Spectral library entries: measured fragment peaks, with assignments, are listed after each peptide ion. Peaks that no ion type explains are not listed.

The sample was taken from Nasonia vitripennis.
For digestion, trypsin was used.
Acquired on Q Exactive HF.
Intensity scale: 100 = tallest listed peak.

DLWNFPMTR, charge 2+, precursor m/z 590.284
86.10: 83 (imm(L/I)); 120.08: 31 (imm(F)); 159.09: 100 (imm(W)); 175.12: 21 (y1+); 201.12: 57 (a2+); 229.12: 13 (b2+); 245.13: 6 (int(FP)); 301.13: 18 (int(WN));
415.20: 5 (b3+); 487.23: 6 (y4-NH3+); 504.26: 62 (y4+); 529.24: 5 (b4+); 651.33: 34 (y5+); 748.34: 7 (y6-NH3+); 765.37: 59 (y6+); 951.45: 24 (y7+)
Certainty: 99%

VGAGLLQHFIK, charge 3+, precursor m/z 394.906
84.04: 2 (imm(Q-NH3)); 84.08: 16 (imm(K-NH3)); 86.10: 100 (imm(L/I)); 101.07: 8 (imm(Q)); 110.07: 5 (imm(H)); 120.08: 55 (imm(F)); 129.07: 5 (int(GA)); 129.10: 22 (a2+);
130.09: 11 (y1-NH3+); 143.12: 8 (int(GL-CO)); 147.11: 23 (y1+); 157.10: 6 (b2+); 171.11: 3 (int(GL)); 186.09: 4 (int(GAG)); 200.14: 4 (a3+); 242.15: 3 (int(LQ));
260.20: 4 (y2+); 299.17: 3 (int(GAGL)); 379.21: 7 (int(LQH)); 393.24: 3 (y6++); 407.26: 2 (y3+); 478.29: 6 (y8++); 513.81: 3 (y9++); 542.32: 3 (y10++);
544.32: 5 (y4+); 655.36: 3 (y5-NH3+); 672.38: 4 (y5+); 785.46: 10 (y6+); 955.57: 4 (y8+)
Certainty: 99%

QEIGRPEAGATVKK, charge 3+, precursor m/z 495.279
129.07: 6 (int(AG)); 129.10: 100 (y1-H2O+); 130.09: 21 (y1-NH3+); 147.11: 39 (y1+); 214.13: 4 (int(GR)); 230.11: 12 (a2+); 240.10: 8 (b2-H2O+); 241.08: 13 (b2-NH3+);
257.20: 3 (y2-H2O+); 258.11: 7 (b2+); 275.21: 18 (y2+); 354.17: 3 (b3-NH3+); 440.22: 7 (int(GRPE)); 450.76: 3 (y9++); 475.32: 8 (y4+); 489.27: 50 (parent-H2O+++);
528.81: 3 (y10++); 546.77: 25 (b11-H2O++); 548.32: 11 (y11-H2O++); 557.32: 87 (y11++); 567.29: 11 (b5-NH3+); 596.30: 10 (b12-H2O++); 603.38: 9 (y6+); 604.85: 4 (y12-H2O++);
613.86: 48 (y12++); 660.35: 10 (b13-H2O++); 674.41: 7 (y7+); 678.39: 13 (y13++); 793.38: 8 (b7-NH3+); 900.50: 4 (y9+); 1191.61: 3 (b12-H2O+); 1192.61: 3 (b12-NH3+)
Certainty: 99%

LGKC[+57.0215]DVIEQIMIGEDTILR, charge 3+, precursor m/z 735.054
175.12: 11 (y1+); 185.16: 40 (int(VI-CO)); 186.12: 4 (int(GK)); 199.18: 4 (int(IL-CO)); 213.16: 22 (int(VI)); 217.14: 10 (int(IM-CO)); 227.17: 4 (int(IL)); 240.10: 6 (int(EQ-H2O));
245.13: 4 (int(IM)); 258.11: 6 (int(EQ)); 342.20: 11 (int(VIE)); 371.19: 7 (int(IEQ)); 502.33: 11 (y4+); 522.26: 18 (b9++); 574.27: 5 (b5+); 578.81: 5 (b10++);
617.36: 10 (y5+); 673.33: 15 (b6+); 746.41: 13 (y6+); 768.41: 6 (b7-H2O+); 786.42: 15 (b7+); 803.42: 100 (y7+); 897.44: 5 (b8-H2O+); 915.46: 10 (b8+);
916.51: 55 (y8+); 1026.49: 4 (b9-NH3+); 1043.52: 20 (b9+); 1047.55: 51 (y9+); 1156.60: 7 (b10+); 1160.63: 10 (y10+)
Certainty: 99%